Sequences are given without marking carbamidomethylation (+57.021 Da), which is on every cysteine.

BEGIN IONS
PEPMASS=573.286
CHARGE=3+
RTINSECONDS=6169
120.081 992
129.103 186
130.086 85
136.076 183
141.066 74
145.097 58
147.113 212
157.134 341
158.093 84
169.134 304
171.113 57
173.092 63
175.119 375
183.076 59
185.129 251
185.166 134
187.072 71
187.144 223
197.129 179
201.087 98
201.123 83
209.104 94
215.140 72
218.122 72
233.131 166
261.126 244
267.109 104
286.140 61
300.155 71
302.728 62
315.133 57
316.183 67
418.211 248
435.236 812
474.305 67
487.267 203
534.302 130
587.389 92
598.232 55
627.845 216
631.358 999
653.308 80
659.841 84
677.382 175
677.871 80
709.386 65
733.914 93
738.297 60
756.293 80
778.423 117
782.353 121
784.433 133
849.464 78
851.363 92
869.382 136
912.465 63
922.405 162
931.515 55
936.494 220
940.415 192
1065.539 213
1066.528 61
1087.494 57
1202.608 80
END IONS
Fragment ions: 175.119 y1 | 435.236 y3 | 218.122 y3 2+ | 534.302 y4 | 631.358 y5 | 316.183 y5 2+ | 778.423 y6 | 849.464 y7 | 936.494 y8 | 1065.539 y9 | 1202.608 y10 | 185.129 b2 | 653.308 b6 | 782.353 b7 | 869.382 b8 | 940.415 b9 | 1087.494 b10 | 158.093 y1-NH3 | 418.211 y3-NH3 | 851.363 b8-H2O | 922.405 b9-H2O | 157.134 a2 | 169.134 int. PV-CO | 173.092 int. AE-CO | 183.076 int. AE-H2O | 197.129 int. PV | 201.087 int. AE | 209.104 int. AH | 233.131 int. PY-CO | 261.126 int. PY | 267.109 int. HE | 120.081 imm F | 136.076 imm Y
Best match: LAEMAHESAFPVPYR - 99%
Modified residues: none; Elemental formula: C78H116N20O22S; Theoretical neutral mass: 1716.8294 Da; Observed mass: 1716.836 Da; Stretches of unproven order: L1-A2, E3-A5, P13-Y14

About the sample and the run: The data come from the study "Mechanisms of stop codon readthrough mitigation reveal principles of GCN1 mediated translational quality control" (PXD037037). Species in the dataset: Caenorhabditis elegans and Homo sapiens. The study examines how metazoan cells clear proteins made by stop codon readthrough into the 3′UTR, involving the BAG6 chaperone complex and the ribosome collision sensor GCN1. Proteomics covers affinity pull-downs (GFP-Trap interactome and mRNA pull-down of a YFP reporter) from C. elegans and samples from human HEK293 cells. Protease used: trypsin. Peptides were fragmented with HCD and the spectra were recorded on Q Exactive HF.